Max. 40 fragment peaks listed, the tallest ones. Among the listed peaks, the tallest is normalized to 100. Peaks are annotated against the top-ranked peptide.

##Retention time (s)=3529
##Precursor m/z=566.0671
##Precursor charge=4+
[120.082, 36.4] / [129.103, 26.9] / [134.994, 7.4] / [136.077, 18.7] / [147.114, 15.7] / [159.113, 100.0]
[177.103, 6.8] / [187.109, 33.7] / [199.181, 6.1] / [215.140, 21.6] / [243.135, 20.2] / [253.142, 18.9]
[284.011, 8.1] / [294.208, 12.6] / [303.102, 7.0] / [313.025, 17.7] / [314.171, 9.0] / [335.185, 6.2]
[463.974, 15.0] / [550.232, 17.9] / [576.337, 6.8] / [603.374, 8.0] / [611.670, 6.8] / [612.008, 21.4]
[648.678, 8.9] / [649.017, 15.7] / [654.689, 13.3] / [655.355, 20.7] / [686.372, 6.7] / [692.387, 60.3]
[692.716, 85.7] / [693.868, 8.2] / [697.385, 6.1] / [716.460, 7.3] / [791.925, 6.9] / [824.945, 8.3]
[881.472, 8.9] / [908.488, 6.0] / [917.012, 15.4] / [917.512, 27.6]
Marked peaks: 129.103 y1-H2O; 147.114 y1; 159.113 a2; 187.109 b2; 314.171 int LEA; 576.337 y5; 611.670 y16+++; 654.689 y17+++; 692.387 y18+++; 692.716 y18+++ M+1; 824.945 y14++; 908.488 y16-NH3++; 917.012 y16++; 917.512 y16++ M+1
Shortlist:
1) SVLEALQQHRPSPELTLSQK (confidence 0.90)
Precursor mass error: +9.6 ppm
Share of listed intensity explained: 55%
Bond coverage: 6 of 19
Species: Homo sapiens
Measured neutral mass: 2260.239 Da

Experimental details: This one is from Homo sapiens. The protease here was trypsin. The technique used to fragment the peptides was HCD.